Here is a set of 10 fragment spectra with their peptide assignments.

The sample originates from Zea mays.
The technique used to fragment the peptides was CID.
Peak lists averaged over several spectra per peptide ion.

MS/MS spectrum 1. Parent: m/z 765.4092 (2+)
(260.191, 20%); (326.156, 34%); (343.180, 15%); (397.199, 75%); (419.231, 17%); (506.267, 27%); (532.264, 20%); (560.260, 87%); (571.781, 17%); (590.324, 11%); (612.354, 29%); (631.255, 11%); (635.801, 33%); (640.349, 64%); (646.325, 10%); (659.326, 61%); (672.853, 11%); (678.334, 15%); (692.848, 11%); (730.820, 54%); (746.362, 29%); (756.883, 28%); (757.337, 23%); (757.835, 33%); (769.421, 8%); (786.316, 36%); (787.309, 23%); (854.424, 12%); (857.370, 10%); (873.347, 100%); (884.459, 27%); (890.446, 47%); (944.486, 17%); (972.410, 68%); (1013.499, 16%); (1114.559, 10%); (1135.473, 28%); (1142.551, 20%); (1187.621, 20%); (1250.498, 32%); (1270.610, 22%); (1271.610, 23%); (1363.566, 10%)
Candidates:
- WRPSIPFEEQLK [confident, 99%]
Labelled peaks:
260.191	y2
646.325	y5
397.199	y6(2+)
890.446	y7
1187.621	y10
343.180	b2
640.349	b5
884.459	b7
1013.499	b8
1142.551	b9
571.781	b9(2+)
1270.610	b10
635.801	b10(2+)
326.156	b2-17
612.354	a5
1114.559	a9
756.883	precursor-17(2+)
631.255	int(PFEEQ)
1271.610	b10 M+1

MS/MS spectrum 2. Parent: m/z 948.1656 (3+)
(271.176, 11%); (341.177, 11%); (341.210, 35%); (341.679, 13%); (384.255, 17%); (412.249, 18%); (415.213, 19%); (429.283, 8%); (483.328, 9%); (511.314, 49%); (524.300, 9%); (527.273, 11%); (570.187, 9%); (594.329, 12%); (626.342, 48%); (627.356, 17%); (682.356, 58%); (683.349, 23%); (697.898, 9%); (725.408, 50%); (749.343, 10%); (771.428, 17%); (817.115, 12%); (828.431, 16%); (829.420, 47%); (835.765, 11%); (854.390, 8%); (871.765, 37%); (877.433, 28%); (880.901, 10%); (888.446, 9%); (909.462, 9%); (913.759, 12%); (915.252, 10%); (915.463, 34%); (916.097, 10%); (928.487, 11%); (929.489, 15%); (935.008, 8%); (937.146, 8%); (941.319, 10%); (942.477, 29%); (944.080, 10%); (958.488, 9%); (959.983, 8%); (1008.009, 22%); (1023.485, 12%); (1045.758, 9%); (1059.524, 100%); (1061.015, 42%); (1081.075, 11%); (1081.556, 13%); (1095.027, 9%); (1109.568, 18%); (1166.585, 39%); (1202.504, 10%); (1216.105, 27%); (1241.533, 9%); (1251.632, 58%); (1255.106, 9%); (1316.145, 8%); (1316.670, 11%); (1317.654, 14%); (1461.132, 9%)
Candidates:
- VLQAVDVPALHHLFDC[+57.0215]VVFPQQGPR [probable, 90%]
Labelled peaks:
682.356	y6
341.679	y6(2+)
829.420	y7
415.213	y7(2+)
928.487	y8
1059.524	y18(2+)
1166.585	y20(2+)
1216.105	y21(2+)
1251.632	y22(2+)
877.433	y23(3+)
341.210	b3
412.249	b4
511.314	b5
626.342	b6
725.408	b7
828.431	b15(2+)
384.255	a4
483.328	a5
942.477	precursor-17(3+)
627.356	b6 M+1
683.349	y6 M+1

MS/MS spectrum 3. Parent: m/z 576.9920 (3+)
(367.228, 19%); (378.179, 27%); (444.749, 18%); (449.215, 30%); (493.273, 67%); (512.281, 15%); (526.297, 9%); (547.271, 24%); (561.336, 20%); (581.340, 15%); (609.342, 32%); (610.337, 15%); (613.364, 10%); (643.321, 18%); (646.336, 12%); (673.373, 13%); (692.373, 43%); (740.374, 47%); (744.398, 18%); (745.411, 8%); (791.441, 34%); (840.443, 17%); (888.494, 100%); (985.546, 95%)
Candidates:
- VMFAPVVPPVMLAMVK [probable, 90%]
Labelled peaks:
561.336	y5
692.373	y6
791.441	y7
888.494	y8
444.749	y8(2+)
985.546	y9
493.273	y9(2+)
378.179	b3
449.215	b4
744.398	b7
367.228	int(APVV)
512.281	int(PVMLA)
609.342	int(PPVMLA)
643.321	int(PVMLAM)
610.337	int(PPVMLA) M+1
745.411	b7 M+1

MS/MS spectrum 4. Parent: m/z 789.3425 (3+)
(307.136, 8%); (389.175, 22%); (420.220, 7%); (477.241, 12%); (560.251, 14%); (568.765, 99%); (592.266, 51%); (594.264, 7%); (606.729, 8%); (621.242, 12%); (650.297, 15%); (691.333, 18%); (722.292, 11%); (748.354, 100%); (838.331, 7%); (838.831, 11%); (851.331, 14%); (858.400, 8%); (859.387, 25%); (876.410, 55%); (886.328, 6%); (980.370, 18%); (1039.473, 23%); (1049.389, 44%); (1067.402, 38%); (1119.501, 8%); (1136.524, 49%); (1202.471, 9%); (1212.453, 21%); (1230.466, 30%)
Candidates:
- YN[+0.9840]GGLDTEESYPYQGVN[+0.9840]GIC[+57.0215]K [confident, 99%]
Labelled peaks:
307.136	y2
420.220	y3
477.241	y4
592.266	y5
691.333	y6
748.354	y7
876.410	y8
1039.473	y9
1136.524	y10
568.765	y10(2+)
650.297	y11(2+)
621.242	b6
722.292	b7
851.331	b8
980.370	b9
1067.402	b10
1230.466	b11
859.387	y8-17
1119.501	y10-17
560.251	y10-17(2+)
1049.389	b10-18
1212.453	b11-18
1202.471	a11
389.175	int(PYQ)

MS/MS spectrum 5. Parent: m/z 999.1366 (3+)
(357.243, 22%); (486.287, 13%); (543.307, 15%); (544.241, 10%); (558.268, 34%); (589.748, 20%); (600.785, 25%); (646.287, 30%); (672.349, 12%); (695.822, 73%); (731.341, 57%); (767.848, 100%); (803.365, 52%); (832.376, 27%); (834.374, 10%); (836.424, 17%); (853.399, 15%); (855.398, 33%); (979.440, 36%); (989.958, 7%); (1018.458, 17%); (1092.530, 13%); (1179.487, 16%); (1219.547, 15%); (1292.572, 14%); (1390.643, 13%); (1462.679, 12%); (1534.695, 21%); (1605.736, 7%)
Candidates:
- VIETDPAEYC[+57.0215]IVAPDTEIFC[+57.0215]EGEPIK [probable, 90%]
Labelled peaks:
357.243	y3
486.287	y4
543.307	y5
672.349	y6
832.376	y7
979.440	y8
1092.530	y9
1534.695	y13
767.848	y13(2+)
1605.736	y14
803.365	y14(2+)
1219.547	y21(2+)
558.268	b5
855.398	b8
1018.458	b9
1390.643	b12

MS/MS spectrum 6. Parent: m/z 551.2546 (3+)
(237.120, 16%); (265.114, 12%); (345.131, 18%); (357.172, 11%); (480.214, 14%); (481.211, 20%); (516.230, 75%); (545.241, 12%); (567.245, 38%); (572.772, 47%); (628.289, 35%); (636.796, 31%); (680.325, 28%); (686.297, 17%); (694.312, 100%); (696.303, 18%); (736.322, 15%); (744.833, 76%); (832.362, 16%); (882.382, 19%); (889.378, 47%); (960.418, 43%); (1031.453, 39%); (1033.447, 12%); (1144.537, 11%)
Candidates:
- YTDQIAAGHQSSSMR [confident, 99%]
Labelled peaks:
480.214	y4
567.245	y5
832.362	y7
889.378	y8
960.418	y9
1031.453	y10
516.230	y10(2+)
1144.537	y11
572.772	y11(2+)
636.796	y12(2+)
694.312	y13(2+)
744.833	y14(2+)
265.114	b2
628.289	y12-17(2+)
736.322	y14-17(2+)
237.120	a2
545.241	precursor-18(3+)
345.131	int(TDQ)
357.172	int(DQI)

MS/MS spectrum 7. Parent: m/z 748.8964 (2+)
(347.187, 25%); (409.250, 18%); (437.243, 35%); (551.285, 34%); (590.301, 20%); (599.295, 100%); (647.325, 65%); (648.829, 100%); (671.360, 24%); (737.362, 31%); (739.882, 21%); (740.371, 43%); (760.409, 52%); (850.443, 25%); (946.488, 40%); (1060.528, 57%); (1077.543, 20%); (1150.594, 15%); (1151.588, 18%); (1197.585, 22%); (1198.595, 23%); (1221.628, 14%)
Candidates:
- TVVHNWLGSGVAEK [confident, 99%]
Labelled peaks:
347.187	y3
590.301	y6
647.325	y7
760.409	y8
946.488	y9
1060.528	y10
1197.585	y11
599.295	y11(2+)
648.829	y12(2+)
437.243	b4
551.285	b5
737.362	b6
850.443	b7
1150.594	b11
1221.628	b12
409.250	a4
739.882	precursor-18(2+)
740.371	precursor-17(2+)
1151.588	b11 M+1
1198.595	y11 M+1

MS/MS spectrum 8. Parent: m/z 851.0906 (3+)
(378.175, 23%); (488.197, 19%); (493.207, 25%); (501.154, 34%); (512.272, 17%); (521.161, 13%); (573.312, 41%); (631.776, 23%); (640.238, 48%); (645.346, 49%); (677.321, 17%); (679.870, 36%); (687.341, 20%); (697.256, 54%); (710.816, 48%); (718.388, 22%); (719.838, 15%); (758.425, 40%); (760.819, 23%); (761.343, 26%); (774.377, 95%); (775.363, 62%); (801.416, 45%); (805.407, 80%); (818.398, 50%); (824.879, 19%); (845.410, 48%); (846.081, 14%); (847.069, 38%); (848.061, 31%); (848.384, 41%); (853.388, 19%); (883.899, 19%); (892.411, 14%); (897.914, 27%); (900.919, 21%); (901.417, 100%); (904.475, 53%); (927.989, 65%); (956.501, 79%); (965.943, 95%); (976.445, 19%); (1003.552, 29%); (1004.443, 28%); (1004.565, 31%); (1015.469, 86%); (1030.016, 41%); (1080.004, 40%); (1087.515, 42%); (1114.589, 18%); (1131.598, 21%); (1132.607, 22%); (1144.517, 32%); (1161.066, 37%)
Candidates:
- VMFDM[+15.9949]GPPISSELQVVSFHTVSK [confident, 99%]
Labelled peaks:
718.388	y6
805.407	y7
904.475	y8
1003.552	y9
1131.598	y10
927.989	y17(2+)
956.501	y18(2+)
1030.016	y19(2+)
1087.515	y20(2+)
1161.066	y21(2+)
774.377	y21(3+)
378.175	b3
493.207	b4
640.238	b5
697.256	b6
1004.443	b9
1114.589	y10-17
976.445	a9
845.410	precursor-17(3+)
1004.565	y9 M+1
1132.607	y10 M+1

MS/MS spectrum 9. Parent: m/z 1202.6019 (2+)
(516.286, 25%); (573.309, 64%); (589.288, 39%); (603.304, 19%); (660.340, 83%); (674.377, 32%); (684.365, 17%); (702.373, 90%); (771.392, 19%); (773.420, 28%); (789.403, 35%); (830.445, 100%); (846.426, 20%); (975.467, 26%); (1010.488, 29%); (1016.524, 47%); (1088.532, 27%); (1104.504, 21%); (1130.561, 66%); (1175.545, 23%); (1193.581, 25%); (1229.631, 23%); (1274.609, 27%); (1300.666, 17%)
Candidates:
- VEGVGFISGEEAVNWGLSGPMLR [confident, 99%]
Labelled peaks:
516.286	y4
573.309	y5
660.340	y6
773.420	y7
830.445	y8
1016.524	y9
1130.561	y10
1229.631	y11
1300.666	y12
1010.488	y19(2+)
1088.532	y21(2+)
589.288	b6
702.373	b7
789.403	b8
846.426	b9
975.467	b10
1104.504	b11
1175.545	b12
1274.609	b13
684.365	b7-18
771.392	b8-18
674.377	a7
1193.581	precursor-18(2+)

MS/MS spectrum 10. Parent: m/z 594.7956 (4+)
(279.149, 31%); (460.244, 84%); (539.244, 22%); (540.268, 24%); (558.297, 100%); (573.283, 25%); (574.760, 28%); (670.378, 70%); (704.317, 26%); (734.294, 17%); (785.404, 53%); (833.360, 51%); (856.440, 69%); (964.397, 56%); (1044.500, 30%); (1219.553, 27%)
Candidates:
- VDKETMEMLAALGMADLPGVER [confident, 99%]
Labelled peaks:
460.244	y4
279.149	y5(2+)
670.378	y6
785.404	y7
856.440	y8
1044.500	y10
573.283	b5
704.317	b6
833.360	b7
964.397	b8
539.244	b9(2+)
574.760	b10(2+)
1219.553	b11
540.268	y5-17